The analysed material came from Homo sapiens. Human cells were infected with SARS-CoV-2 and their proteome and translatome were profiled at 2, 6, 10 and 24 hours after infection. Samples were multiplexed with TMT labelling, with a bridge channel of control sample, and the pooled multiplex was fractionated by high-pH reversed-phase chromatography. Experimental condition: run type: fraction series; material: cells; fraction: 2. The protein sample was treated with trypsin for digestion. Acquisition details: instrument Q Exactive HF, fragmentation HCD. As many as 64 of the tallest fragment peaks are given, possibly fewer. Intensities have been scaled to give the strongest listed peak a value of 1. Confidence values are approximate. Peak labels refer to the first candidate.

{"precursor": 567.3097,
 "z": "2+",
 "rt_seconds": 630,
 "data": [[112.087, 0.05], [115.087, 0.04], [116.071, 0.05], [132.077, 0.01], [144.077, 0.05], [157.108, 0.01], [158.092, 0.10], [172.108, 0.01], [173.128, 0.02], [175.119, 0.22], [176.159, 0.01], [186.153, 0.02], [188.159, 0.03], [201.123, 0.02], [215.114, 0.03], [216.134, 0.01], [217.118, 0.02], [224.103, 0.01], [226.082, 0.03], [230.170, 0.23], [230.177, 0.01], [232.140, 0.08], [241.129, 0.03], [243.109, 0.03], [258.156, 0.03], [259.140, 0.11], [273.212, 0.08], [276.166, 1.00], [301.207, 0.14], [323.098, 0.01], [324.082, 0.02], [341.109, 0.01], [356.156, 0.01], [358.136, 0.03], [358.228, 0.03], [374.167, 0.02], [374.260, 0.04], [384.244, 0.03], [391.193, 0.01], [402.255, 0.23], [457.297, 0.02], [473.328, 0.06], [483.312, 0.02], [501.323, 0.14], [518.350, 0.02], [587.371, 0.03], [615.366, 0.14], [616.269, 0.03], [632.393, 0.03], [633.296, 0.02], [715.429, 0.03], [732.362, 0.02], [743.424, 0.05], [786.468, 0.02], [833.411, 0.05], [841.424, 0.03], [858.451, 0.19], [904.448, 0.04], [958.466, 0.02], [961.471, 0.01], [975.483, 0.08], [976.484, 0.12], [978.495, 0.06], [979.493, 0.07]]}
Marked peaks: 175.119: y1, 276.166: y2, 391.193: y3, 633.296: y5, 732.362: y6, 833.411: y7, 301.207: b1, 402.255: b2, 501.323: b3, 615.366: b4, 743.424: b5, 858.451: b6, 157.108: y1-18, 158.092: y1-17, 258.156: y2-18, 259.140: y2-17, 374.167: y3-17, 616.269: y5-17, 384.244: b2-18, 483.312: b3-18, 841.424: b6-17, 273.212: a1, 374.260: a2, 473.328: a3, 587.371: a4, 715.429: a5, 173.128: internal-TV-28, 201.123: internal-TV, 215.114: internal-NQ-28, 243.109: internal-NQ, 358.136: internal-NQD, 112.087: imm(R-17), 230.170: tag ion
Proposed sequence: (+229.16)-ATVNQDTR
Posterior probability: 99%
PTMs: a TMT 6/10/11-plex tag on the N-terminus
Chemical formula: C43[13C]4H81N14[15N]O17
Monoisotopic mass: 1132.6039 Da
Mass error: +0.8 ppm
Matched intensity: 76%
Backbone bonds with an ion: 7 of 7
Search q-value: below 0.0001
Source protein: Aspartate--tRNA ligase, cytoplasmic (DARS1, P14868)
Protein positions: 172-179
Order not shown by the fragments: none